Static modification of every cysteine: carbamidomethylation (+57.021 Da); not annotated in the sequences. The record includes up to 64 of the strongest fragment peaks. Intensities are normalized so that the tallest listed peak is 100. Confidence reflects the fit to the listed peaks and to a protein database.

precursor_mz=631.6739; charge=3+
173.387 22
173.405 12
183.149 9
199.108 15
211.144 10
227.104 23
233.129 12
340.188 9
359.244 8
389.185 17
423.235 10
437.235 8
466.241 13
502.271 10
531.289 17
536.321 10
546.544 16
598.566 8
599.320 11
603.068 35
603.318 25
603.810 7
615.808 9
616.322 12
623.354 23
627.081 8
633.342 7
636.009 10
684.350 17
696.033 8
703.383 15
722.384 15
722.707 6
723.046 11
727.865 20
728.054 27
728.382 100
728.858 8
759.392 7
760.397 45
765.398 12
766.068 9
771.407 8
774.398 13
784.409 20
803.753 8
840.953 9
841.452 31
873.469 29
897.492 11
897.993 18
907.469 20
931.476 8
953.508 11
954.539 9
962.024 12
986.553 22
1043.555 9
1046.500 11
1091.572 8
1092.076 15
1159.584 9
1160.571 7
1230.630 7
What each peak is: y3 at 359.244; b7 2+ at 437.235; y10-NH3 2+ at 502.271; y5 at 531.289; y7 at 703.383; y8 at 760.397; b6 at 774.398; b7 at 873.469; y9 at 907.469; b8 at 986.553
Proposed sequence: MREIPFVLFGATGDLAR
Certainty: 0.90
Other possibilities: n/a
PTMs: none | Molecular formula: C86H137N23O23S | Calculated monoisotopic mass: 1891.9978 Da | Precursor mass error: +1.1 ppm | Share of listed intensity explained: 19% | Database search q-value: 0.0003 | From protein: Glucose-6-phosphate 1-dehydrogenase (zwf1, A0A0D8FXE6) | Protein positions: 1-17 | Taxon: Ferrimicrobium acidiphilum

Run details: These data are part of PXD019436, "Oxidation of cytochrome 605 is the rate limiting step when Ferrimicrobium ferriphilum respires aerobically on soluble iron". The sample was sourced from Ferrimicrobium acidiphilum DSM 19497. Recorded for this sample: run type: fraction series; strain: DSM 19497; material: cells; fraction: basic reverse phase fraction 05. Digestion protease: trypsin. Fragment spectra were generated by HCD and measured on Orbitrap Fusion.